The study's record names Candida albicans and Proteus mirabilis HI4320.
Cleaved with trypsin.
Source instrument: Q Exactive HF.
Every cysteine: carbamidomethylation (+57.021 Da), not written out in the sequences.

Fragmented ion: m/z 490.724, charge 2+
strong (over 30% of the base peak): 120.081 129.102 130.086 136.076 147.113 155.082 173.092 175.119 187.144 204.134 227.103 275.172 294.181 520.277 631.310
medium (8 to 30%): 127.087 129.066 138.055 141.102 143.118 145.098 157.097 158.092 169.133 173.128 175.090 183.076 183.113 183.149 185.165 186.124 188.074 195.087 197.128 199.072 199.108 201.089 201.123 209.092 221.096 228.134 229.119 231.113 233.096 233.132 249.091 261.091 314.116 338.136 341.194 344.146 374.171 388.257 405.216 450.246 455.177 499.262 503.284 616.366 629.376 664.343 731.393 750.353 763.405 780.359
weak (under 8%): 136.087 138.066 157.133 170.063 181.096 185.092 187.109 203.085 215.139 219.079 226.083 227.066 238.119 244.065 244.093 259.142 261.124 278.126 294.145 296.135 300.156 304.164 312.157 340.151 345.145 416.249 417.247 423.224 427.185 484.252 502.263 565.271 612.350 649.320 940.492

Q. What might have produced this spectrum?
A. EAMEPEFK, 99%

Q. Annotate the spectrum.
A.
- imm. F, 120.081
- y1-H2O+, 129.102
- y1-NH3+, 130.086
- y1+, 147.113
- a2+, 173.092
- b2-H2O+, 183.076
- b2+, 201.089
- y2+, 294.181
- b3-H2O+, 314.116
- internal PEF, 374.171
- y3-H2O+, 405.216
- y3+, 423.224
- y4-H2O+, 502.263
- y4+, 520.277
- y5-H2O+, 631.310
- y5+, 649.320
- y6+, 780.359

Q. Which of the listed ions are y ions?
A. y1, y2, y3, y4, y5 and y6.

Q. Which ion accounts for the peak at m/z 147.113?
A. The identity of the m/z 147.113 peak is y1+: the last residue (K), charge 1+.

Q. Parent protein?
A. Serine hydroxymethyltransferase (glyA, B4EZV5, Proteus mirabilis), residues 278 to 285.

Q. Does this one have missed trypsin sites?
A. None.